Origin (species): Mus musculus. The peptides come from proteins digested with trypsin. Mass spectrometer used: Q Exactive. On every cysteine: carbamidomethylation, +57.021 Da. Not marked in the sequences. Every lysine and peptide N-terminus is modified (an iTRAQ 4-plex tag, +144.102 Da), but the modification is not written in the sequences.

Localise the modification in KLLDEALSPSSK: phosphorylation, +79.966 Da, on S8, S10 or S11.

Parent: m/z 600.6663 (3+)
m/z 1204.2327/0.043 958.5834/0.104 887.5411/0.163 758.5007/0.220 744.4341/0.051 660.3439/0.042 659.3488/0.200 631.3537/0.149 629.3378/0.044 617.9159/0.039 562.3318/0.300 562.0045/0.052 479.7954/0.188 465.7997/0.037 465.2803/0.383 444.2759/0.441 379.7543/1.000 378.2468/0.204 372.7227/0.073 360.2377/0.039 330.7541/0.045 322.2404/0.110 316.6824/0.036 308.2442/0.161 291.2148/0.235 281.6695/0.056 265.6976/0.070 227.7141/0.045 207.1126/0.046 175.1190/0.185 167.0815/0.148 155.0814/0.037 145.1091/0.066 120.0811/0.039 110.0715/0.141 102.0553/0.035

Assigned site S8: KLLDEALS[Phospho]PSSK. Ion evidence (y4++ at 281.6695, y3 at 465.2803 and y4 at 562.3318) fits S8, not S10. A fit to y2 at 378.2468, y3 at 465.2803 and y4 at 562.3318 is obtained with S8 and not with S11.

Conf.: 99%
Ions assigned: {"102.0553": "E immonium", "145.1091": "whole tag", "265.6976": "b2++", "281.6695": "y4++", "291.2148": "y1", "322.2404": "b3++", "360.2377": "y2-H2O", "372.7227": "y6-H3PO4++", "378.2468": "y2", "379.7543": "b4++", "444.2759": "b5++", "465.2803": "y3", "479.7954": "b6++", "562.3318": "y4", "631.3537": "y5-H3PO4", "744.4341": "y6-H3PO4", "758.5007": "b4", "887.5411": "b5", "958.5834": "b6"}